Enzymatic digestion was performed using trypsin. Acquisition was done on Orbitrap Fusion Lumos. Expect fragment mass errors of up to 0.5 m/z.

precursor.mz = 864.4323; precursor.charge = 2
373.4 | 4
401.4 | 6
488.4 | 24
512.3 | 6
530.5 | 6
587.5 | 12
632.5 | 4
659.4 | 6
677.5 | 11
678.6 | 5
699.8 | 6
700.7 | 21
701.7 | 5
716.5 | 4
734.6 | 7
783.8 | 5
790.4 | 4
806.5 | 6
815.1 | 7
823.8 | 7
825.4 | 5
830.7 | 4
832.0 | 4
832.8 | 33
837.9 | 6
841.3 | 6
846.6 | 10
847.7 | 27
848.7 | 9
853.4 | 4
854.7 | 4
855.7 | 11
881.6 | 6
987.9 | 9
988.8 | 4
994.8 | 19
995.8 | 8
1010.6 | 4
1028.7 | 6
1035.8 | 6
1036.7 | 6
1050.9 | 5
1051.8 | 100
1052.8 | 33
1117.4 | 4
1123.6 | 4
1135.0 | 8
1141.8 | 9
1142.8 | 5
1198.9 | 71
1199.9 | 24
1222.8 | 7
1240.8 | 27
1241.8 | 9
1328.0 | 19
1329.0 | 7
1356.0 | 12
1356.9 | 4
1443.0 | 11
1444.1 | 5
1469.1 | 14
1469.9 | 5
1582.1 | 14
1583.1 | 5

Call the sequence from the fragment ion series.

Converting the precursor at m/z 864.4323 (2+) to neutral mass gives 1726.850 Da.

y ions in order from the C-terminus, measured from water plus a proton (19.018):
y ion 488.4: +469.4 = an unread stretch
y ion 587.5: +99.1 = V
y ion 700.7: +113.2 = L/I
y ion 847.7: +147.0 = a mass that would fit F, or M(+15.99)
y ion 994.8: +147.1 = F
y ion 1051.8: +57.0 = G
y ion 1198.9: +147.1 = F
y ion 1328.0: +129.1 = E
y ion 1443.0: +115.0 = D
Going from the last y ion to the whole peptide (MH+): 284.9 = a gap that fits E + R, or V + W (order open)

b series | from N-terminus | start H+ (1.007):
b ion 401.4: +400.4 = an unread stretch
b ion 530.5: +129.1 = E
b ion 677.5: +147.0 = F
b ion 734.6: +57.1 = G
b ion 881.6: +147.0 = F
b ion 1028.7: +147.1 = a mass that would fit F, or M(+15.99)
b ion 1141.8: +113.1 = L/I
b ion 1240.8: +99.0 = V
b ion 1356.0: +115.2 = D
b ion 1469.1: +113.1 = L/I
b ion 1582.1: +113.0 = L/I
Subtract the last b ion from the whole peptide (MH+, less water): 127.7 = K/Q

These steps get as far as {284.9}DEFGF{147.1}LVDLL(K/Q), leaving the gaps open. L = Leu or Ile.

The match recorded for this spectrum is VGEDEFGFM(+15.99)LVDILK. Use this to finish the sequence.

- VGE: calculated 285.132, observed 284.9
- M(+15.99): calculated 147.035, observed 147.1
The whole peptide comes to 1726.849 Da, against 1726.850 measured.

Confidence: 99%
Annotated peaks:
  1051.8 y9
  1198.9 y10
  1052.8 y9 M+1
  847.7 y7
  1240.8 b11
  488.4 y4
  1199.9 y10 M+1
  700.7 y6
  994.8 y8
  1328.0 y11
  1469.1 b13
  1582.1 b14
  1356.0 b12
  587.5 y5
  1443.0 y12
  855.7 parent-18^2
  677.5 b6
  1141.8 b10
  848.7 y7 M+1
  1241.8 b11 M+1
  995.8 y8 M+1
  815.1 y14^2
  1329.0 y11 M+1
  734.6 b7
  1222.8 b11-18
  881.6 b8
  530.5 b5
  1028.7 b9
  401.4 b4
  659.4 b6-18
  512.3 b5-18
  678.6 b6 M+1
  701.7 y6 M+1
  1469.9 b13 M+1
  1583.1 b14 M+1
  1444.1 y12 M+1
  1142.8 b10 M+1
  1356.9 b12 M+1
  716.5 b7-18
  830.7 y7-17
  1010.6 b9-18
  1123.6 b10-18